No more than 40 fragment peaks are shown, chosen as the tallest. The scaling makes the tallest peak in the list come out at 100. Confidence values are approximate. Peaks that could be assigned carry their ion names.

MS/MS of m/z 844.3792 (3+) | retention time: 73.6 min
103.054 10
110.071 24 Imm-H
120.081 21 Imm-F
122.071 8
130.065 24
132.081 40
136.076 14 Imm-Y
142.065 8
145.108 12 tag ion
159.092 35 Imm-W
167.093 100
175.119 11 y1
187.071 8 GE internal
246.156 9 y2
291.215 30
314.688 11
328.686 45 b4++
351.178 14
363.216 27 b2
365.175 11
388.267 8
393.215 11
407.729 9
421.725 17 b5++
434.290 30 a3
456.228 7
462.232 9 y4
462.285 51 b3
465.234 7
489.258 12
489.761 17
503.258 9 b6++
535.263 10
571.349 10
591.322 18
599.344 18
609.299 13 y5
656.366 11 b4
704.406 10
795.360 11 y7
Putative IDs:
- [+144.1021]-AFVH[+57.0215]WYVGEGMEEGEFSEAR: 85%
Modifications: an iTRAQ 4-plex tag on the N-terminus and carbamidomethylation on H4
Molecular formula: C111[13C]3H159N28[15N]O35S
Matched intensity: 48%
Bond coverage: 10 of 19
Observed mass: 2530.116 Da

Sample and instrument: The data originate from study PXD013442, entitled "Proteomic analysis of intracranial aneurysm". The sample originates from Homo sapiens. Sample details: material: brain vessel tissue; groups in itraq mix: control and three intracranial aneurysm subgroups (pooled). Proteins were digested with trypsin. Data were collected with HCD fragmentation on LTQ Orbitrap.